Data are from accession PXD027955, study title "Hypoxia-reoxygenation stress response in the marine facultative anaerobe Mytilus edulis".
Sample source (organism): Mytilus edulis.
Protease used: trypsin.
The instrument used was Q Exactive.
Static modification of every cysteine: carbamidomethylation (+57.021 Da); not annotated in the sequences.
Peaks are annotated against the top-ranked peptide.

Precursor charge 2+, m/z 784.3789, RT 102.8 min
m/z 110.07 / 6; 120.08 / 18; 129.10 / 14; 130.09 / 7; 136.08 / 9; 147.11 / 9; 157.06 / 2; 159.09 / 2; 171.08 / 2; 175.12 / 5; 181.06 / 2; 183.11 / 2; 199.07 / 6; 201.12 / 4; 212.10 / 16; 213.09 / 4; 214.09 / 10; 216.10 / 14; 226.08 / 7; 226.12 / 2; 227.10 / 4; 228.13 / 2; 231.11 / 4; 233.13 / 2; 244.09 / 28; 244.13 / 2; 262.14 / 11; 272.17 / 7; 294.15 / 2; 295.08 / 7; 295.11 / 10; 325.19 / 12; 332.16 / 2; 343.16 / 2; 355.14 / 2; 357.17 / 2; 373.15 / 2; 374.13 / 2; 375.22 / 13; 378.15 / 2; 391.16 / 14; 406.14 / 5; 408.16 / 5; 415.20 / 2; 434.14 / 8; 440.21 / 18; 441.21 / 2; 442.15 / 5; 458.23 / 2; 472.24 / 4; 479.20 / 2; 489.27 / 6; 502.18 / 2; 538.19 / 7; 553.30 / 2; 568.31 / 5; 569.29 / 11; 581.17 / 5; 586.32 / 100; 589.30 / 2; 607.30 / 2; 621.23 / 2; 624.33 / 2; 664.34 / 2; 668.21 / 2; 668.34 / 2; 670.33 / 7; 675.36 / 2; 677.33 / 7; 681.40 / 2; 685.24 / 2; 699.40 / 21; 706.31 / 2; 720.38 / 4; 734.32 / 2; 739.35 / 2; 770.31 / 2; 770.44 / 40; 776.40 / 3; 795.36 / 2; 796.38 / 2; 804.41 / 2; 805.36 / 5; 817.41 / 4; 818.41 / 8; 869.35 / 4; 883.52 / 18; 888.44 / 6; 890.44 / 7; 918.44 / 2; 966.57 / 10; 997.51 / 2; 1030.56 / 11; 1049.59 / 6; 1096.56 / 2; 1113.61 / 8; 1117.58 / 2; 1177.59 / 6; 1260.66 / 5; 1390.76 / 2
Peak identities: 586.32 y5, 770.44 y7, 244.09 b2, 699.40 y6, 440.21 PNLD internal, 120.08 imm. F, 883.52 y8, 212.10 PN internal, 391.16 b3, 129.10 y1-H2O, 216.10 a2, 375.22 y3, 325.19 LPN internal, 1030.56 y9, 262.14 y2, 569.29 y5-NH3, 295.11 FM[Oxidation] internal, 147.11 y1, 226.08 b2-H2O, 295.08 M[Oxidation]M[Oxidation] internal, 130.09 y1-NH3, 538.19 b4, 1177.59 y10, 489.27 y4, 568.31 y5-H2O, 408.16 M[Oxidation]M[Oxidation]I internal, 442.15 FM[Oxidation]M[Oxidation] internal, 1260.66 y11-CH4SO, 805.36 b7-CH4SO, 472.24 y4-NH3, 869.35 b7, 228.13 NL internal, 374.13 b3-NH3, 343.16 NLD internal, 589.30 y10++, 668.21 b5-NH3, 332.16 M[Oxidation]IA internal, 734.32 b6-CH4SO, 479.20 M[Oxidation]M[Oxidation]IA internal, 621.23 b5-CH4SO, 685.24 b5, 918.44 b8-CH4SO, 373.15 b3-H2O, 244.13 y2-H2O
Candidate: NEFM[Oxidation]M[Oxidation]IALPNLDK, probability 99%
Mass error: +0.7 ppm
Share of listed intensity explained: 69%
Source protein: KMO (MEDL_57438, A0A8S3UJH0)
Location: 207-219
Measured neutral mass: 1566.743 Da
Order taken from the database: N1-E2